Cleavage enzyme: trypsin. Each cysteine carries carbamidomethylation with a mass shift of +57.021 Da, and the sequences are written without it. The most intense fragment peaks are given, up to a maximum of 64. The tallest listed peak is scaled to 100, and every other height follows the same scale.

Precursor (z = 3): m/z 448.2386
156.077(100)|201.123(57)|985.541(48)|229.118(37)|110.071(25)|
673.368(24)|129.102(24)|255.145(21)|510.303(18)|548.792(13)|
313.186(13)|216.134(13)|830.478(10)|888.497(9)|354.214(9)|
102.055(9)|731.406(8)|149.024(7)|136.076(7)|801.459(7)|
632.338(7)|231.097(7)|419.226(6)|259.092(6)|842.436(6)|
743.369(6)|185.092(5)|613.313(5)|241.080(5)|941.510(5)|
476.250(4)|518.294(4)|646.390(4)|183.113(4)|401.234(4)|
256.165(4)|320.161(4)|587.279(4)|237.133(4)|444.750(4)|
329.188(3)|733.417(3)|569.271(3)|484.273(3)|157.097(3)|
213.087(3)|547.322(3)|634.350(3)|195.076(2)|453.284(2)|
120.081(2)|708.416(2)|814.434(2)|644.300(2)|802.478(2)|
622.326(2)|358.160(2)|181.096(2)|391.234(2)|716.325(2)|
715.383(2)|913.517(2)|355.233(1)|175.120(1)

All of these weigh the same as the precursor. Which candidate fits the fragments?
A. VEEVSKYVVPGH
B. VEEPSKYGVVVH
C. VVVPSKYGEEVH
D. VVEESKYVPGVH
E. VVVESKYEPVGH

It's B: VEEPSKYGVVVH. Matched b and y ions: 5 for A, 14 for B, 4 for C, 3 for D and 2 for E.

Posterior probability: 99%
Peak assignments:
102.055 imm E
110.071 imm H
129.102 internal GV-CO
136.076 imm Y
156.077 y1
157.097 internal GV
185.092 internal PS
201.123 a2
216.134 internal SK
229.118 b2
231.097 internal EE-CO
237.133 y2-H2O
241.080 internal EE-H2O
255.145 y2
256.165 internal GVV
259.092 internal EE
313.186 internal PSK
320.161 internal YGV
329.188 y9+++
354.214 y3
355.233 internal GVVV
358.160 b3
401.234 y7++
419.226 internal YGVV
444.750 y8++
453.284 y4
476.250 internal PSKY
484.273 y9-H2O++
510.303 y5
548.792 y10-H2O++
613.313 y11-H2O++
622.326 y11++
632.338 internal PSKYGV
673.368 y6
801.459 y7
888.497 y8
985.541 y9